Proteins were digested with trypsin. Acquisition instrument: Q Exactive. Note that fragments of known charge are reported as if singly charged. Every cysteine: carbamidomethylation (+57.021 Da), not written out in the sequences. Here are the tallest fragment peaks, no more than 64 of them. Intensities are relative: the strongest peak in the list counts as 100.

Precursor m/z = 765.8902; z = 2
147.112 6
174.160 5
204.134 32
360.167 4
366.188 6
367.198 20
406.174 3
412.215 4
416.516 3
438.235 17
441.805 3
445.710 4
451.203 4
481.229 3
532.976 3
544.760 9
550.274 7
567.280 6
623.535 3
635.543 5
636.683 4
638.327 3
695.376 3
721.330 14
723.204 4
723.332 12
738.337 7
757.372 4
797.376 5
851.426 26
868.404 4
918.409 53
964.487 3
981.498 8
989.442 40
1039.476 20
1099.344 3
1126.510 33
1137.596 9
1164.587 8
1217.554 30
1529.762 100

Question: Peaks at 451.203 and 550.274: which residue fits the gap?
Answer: The distance between the peaks is 99.071, which fits the residue mass of valine (V), 99.068.

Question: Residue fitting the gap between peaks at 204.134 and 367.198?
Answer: The gap equals 163.064 and corresponds to tyrosine (Y), which has a residue mass of 163.063.

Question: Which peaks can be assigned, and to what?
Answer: y1 at 147.112, y2 at 204.134, y3 at 367.198, y4 at 438.235, y5 at 567.280, y9 at 981.498, y11 at 1137.596, b6 at 451.203, b7 at 550.274, b9 at 738.337, b10 at 851.426, b11 at 964.487, b13 at 1164.587, parent-NH3++ at 757.372

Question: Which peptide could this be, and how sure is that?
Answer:
1. AAGGHGVGMLIEAYGK (near certain)

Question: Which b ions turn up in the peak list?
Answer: b6, b7, b9, b10, b11 and b13.

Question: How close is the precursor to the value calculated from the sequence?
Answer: m/z (calc) = 765.8903; error = -0.1 ppm.

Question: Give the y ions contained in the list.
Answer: y1, y2, y3, y4, y5, y9 and y11.